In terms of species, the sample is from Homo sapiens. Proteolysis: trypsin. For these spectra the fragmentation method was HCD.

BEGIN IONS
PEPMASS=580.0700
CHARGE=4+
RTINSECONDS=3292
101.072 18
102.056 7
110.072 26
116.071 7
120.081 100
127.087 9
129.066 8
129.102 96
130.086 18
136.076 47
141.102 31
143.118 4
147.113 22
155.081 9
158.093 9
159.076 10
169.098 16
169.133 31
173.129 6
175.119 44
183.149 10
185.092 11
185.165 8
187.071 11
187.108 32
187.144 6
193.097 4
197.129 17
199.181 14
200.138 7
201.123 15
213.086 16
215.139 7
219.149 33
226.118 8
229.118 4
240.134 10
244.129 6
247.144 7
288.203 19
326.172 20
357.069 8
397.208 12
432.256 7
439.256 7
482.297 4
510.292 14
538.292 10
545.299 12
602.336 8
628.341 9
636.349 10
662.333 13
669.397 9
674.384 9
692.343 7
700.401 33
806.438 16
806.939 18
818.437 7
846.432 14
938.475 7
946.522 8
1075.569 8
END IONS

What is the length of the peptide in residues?
It has 20 residues.

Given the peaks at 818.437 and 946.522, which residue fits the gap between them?
For a gap of 128.085, the match is lysine (K), with residue mass 128.095.

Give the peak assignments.
- 102.056: immonium E
- 129.102: y1-H2O
- 130.086: y1-NH3
- 141.102: a2
- 147.113: y1
- 169.098: b2
- 326.172: int(PLD)
- 397.208: b4
- 432.256: y3
- 439.256: int(PLDI)
- 482.297: a5
- 510.292: b5
- 538.292: y8²⁺
- 602.336: y9²⁺
- 700.401: y11²⁺
- 806.438: y13²⁺
- 806.939: y13²⁺ iso1
- 818.437: y6
- 946.522: y7
- 1075.569: y8

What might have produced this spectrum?
1. APLDIPVPDPVKEKEKEERK | 90%